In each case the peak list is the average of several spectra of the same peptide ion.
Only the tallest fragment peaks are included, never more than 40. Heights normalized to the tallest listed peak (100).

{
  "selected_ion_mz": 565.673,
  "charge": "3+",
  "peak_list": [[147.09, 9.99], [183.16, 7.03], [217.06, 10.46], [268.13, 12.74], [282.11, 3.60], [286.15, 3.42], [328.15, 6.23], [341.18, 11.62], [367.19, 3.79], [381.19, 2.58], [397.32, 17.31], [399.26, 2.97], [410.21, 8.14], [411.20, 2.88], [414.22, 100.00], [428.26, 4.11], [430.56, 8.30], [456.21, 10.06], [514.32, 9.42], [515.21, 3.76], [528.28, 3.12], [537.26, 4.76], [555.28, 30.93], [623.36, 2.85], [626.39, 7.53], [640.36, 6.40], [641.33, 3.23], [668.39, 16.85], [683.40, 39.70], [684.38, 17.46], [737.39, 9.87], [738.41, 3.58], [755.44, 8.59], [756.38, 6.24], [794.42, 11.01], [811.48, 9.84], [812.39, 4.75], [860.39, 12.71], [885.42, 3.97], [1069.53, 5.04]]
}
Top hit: KIVDVLSEQGIVPGIK
Conf.: 99%
Other contenders: none
Elemental formula: C77H135N19O23
Calculated mass: 1693.9978 Da
Peak assignments: [(147.09, "y1"), (341.18, "b3"), (397.32, "y8-18(2+) or y4-17"), (414.22, "y4"), (428.26, "a4"), (456.21, "b4"), (514.32, "y10(2+)"), (537.26, "b5-18"), (555.28, "b5"), (626.39, "y6"), (640.36, "a6"), (668.39, "b6"), (683.40, "y7"), (684.38, "y7 13C"), (737.39, "b7-18"), (755.44, "b7"), (794.42, "y8-17"), (811.48, "y8"), (812.39, "y8 13C"), (1069.53, "b10")]

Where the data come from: Biological source: Zea mays. Frag. method: HCD. Expect fragment mass errors of up to 0.5 m/z.